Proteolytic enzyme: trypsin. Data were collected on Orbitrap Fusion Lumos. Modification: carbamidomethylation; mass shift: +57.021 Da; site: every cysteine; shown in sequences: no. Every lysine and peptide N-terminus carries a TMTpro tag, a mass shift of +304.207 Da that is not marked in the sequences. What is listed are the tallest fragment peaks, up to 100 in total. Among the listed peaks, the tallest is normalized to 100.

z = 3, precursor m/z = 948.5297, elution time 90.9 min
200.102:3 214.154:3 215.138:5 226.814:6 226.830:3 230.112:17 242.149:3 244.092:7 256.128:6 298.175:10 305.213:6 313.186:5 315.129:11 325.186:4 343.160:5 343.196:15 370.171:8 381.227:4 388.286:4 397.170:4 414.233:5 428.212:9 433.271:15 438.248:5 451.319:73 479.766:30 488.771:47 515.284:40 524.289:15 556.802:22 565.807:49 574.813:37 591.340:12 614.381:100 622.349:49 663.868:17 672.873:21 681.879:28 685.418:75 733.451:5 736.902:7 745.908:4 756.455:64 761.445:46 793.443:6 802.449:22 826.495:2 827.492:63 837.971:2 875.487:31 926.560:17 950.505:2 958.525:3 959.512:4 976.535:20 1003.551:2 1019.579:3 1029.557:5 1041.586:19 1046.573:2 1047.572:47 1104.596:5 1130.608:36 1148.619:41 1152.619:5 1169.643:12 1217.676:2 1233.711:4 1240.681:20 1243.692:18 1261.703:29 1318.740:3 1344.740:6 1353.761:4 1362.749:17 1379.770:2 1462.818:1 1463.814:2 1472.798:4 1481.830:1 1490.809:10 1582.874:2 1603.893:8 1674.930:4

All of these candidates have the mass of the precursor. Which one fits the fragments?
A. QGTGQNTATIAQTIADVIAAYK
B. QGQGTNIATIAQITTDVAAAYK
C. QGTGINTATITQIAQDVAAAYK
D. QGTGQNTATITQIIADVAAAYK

C; QGTGINTATITQIAQDVAAAYK. Matched b and y ions by option: 6 for A, 11 for B, 24 for C and 9 for D.

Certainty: 99%
Marked peaks:
* 200.102 = internal AQ
* 214.154 = internal QI-CO
* 215.138 = internal TI
* 230.112 = internal TQ
* 242.149 = internal QI
* 244.092 = internal QD
* 305.213 = tag ion
* 313.186 = internal QIA
* 315.129 = internal AQD
* 325.186 = internal ITQ-H2O
* 343.160 = internal QDV
* 343.196 = internal ITQ
* 414.233 = internal TQIA
* 428.212 = internal IAQD
* 433.271 = b1
* 451.319 = y1
* 591.340 = b3
* 614.381 = y2
* 685.418 = y3
* 733.451 = a5
* 756.455 = y4
* 761.445 = b5
* 827.492 = y5
* 875.487 = b6
* 926.560 = y6
* 958.525 = b7-H2O
* 959.512 = b7-NH3
* 976.535 = b7
* 1019.579 = a8
* 1029.557 = b8-H2O
* 1041.586 = y7
* 1047.572 = b8
* 1130.608 = b9-H2O
* 1148.619 = b9
* 1152.619 = y8-NH3
* 1169.643 = y8
* 1233.711 = a10
* 1240.681 = y9
* 1243.692 = b10-H2O
* 1261.703 = b10
* 1344.740 = b11-H2O
* 1353.761 = y10
* 1362.749 = b11
* 1462.818 = a12
* 1463.814 = y11-H2O
* 1472.798 = b12-H2O
* 1481.830 = y11
* 1490.809 = b12
* 1582.874 = y12
* 1603.893 = b13
* 1674.930 = b14